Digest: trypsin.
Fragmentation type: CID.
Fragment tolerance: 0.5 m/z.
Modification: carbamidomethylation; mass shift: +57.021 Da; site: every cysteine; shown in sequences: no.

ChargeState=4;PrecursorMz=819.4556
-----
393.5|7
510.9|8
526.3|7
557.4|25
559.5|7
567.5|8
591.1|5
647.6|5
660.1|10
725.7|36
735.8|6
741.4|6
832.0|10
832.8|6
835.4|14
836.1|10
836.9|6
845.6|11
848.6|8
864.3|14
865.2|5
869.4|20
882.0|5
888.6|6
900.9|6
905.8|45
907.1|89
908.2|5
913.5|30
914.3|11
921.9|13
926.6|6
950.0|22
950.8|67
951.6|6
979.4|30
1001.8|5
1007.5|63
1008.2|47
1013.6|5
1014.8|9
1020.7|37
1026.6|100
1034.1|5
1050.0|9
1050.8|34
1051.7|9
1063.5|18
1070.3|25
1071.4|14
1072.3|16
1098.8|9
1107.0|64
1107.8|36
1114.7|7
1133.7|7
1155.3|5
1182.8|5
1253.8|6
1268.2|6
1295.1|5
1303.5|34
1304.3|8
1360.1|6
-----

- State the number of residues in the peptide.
  30 residues in total.

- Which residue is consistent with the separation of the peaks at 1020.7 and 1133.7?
  They sit 113.0 apart, and that matches leucine or isoleucine (L/I) (residue mass 113.1).

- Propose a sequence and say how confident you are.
  #1 VVSVDLHAAQIQGFFNVPVDHLFAIPTLAR 0.99

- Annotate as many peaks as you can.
  1026.6 [y28+++], 907.1 [b25+++], 1007.5 [y18++], 905.8 [y16++], 1020.7 [b10+], 725.7 [y13++], 1303.5 [b24++], 979.4 [y17++], 913.5 [b17++], 557.4 [y5+], 869.4 [b24+++], 864.3 [b16++], 845.6 [b23+++], 832.0 [y15++], 660.1 [b13++], 510.9 [b10++], 567.5 [b11++], 1133.7 [b11+], 741.4 [y7+], 888.6 [y8+], 1253.8 [y11+], 1001.8 [y9+]